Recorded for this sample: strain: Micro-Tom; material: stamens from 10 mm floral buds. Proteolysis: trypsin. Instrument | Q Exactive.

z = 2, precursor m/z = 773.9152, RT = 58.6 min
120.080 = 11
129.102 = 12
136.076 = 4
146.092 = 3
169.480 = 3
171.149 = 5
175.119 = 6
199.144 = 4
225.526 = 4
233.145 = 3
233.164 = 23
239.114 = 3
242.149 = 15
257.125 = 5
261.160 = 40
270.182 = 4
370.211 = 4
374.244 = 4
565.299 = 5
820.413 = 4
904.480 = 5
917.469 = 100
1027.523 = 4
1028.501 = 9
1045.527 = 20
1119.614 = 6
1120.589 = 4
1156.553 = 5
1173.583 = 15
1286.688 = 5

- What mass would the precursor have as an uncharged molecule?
  Neutral mass = 2 × (m/z − 1.00728) = 1545.816 Da.

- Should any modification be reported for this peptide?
  No, nothing to report.

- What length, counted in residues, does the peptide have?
  Residue count: 13.

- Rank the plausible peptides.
  IFLQQPSTESQLR
Confidence: almost certain
Close rivals: none found

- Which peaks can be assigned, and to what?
  - 175.119: y1
- 820.413: y7
- 917.469: y8
- 1045.527: y9
- 1173.583: y10
- 261.160: b2
- 374.244: b3
- 1028.501: y9-NH3
- 1156.553: y10-NH3
- 233.164: a2
- 242.149: int. LQ
- 257.125: int. QQ
- 370.211: int. LQQ
- 120.080: imm. F

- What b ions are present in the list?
  b2 and b3.

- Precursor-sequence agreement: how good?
  Calculated m/z: 773.9148; error: +0.5 ppm.